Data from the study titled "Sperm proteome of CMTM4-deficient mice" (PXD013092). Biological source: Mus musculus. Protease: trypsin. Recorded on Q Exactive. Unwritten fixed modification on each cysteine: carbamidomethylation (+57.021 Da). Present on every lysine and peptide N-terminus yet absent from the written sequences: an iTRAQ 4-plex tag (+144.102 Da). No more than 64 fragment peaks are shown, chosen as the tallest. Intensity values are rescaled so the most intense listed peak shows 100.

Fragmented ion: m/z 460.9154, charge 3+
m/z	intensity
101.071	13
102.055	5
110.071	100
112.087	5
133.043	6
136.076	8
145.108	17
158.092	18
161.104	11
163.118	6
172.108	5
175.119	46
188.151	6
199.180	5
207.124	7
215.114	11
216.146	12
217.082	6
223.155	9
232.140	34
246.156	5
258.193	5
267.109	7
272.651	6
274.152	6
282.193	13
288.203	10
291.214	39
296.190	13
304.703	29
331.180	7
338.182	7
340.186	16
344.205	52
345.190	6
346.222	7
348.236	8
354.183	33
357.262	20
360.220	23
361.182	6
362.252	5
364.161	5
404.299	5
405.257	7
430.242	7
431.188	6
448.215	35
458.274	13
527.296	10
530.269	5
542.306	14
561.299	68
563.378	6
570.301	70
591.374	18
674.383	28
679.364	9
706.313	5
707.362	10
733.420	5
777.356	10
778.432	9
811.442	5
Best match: AQPEHIISEGR (99%)
Modifications: only the fixed ones; Molecular formula: C56[13C]3H97N18[15N]O19; Calculated monoisotopic mass: 1379.7279 Da; Error: -2.6 ppm; Cleavages seen: 9 of 10; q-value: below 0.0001; Protein: 3-mercaptopyruvate sulfurtransferase (Mpst, Q99J99); Protein's organism: Mus musculus; Precursor neutral mass: 1379.724 Da; Order not fixed by the main ion series: P3-E4
Peak annotations: imm(Q) = 101.071, imm(E) = 102.055, imm(H) = 110.071, imm(R-NH3) = 112.087, tag ion = 145.108, y1-NH3 = 158.092, y1 = 175.119, a1 = 188.151, y2-NH3 = 215.114, b1 = 216.146, int. SE = 217.082, y2 = 232.140, int. EH = 267.109, b2 = 344.205, b5^2 = 354.183, y3 = 361.182, int. PEH = 364.161, y4-NH3 = 431.188, y4 = 448.215, a4 = 542.306, y5 = 561.299, b4 = 570.301, y6 = 674.383, a5 = 679.364, b5 = 707.362, y7 = 811.442